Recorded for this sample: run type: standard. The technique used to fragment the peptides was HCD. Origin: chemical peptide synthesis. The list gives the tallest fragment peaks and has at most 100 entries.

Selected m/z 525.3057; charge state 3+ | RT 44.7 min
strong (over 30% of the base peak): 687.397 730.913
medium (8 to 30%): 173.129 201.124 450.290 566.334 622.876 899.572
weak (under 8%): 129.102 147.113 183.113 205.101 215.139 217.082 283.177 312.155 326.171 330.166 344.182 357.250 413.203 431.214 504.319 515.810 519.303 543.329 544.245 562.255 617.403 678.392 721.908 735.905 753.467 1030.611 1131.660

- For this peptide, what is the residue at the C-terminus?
  K = lysine.

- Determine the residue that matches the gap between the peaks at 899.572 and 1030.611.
  Difference 131.039, in line with methionine (M) (residue mass 131.040).

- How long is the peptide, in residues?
  Peptide length = 14 residues.

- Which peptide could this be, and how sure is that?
  ISEITMPGKIFPLK
Certainty: very strong, 99%

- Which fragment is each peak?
  129.10: y1-H2O+, 147.11: y1+, 173.13: a2+, 183.11: b2-H2O+, 201.12: b2+, 215.14: IT internal, 217.08: SE internal, 283.18: PGK internal, 312.16: b3-H2O+, 326.17: EIT-H2O internal, 330.17: b3+, 344.18: EIT internal, 357.25: y3+, 431.21: SEIT internal, 450.29: y8++, 504.32: y4+, 515.81: y9++, 519.30: prec-H2O+++, 543.33: PGKIF internal, 566.33: y10++, 617.40: y5+, 622.88: y11++, 678.39: y12-H2O++, 687.40: y12++, 721.91: y13-H2O++, 730.91: y13++, 899.57: y8+, 1030.61: y9+, 1131.66: y10+

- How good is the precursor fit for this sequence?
  Calculated m/z 525.3056 implies an error of +0.2 ppm.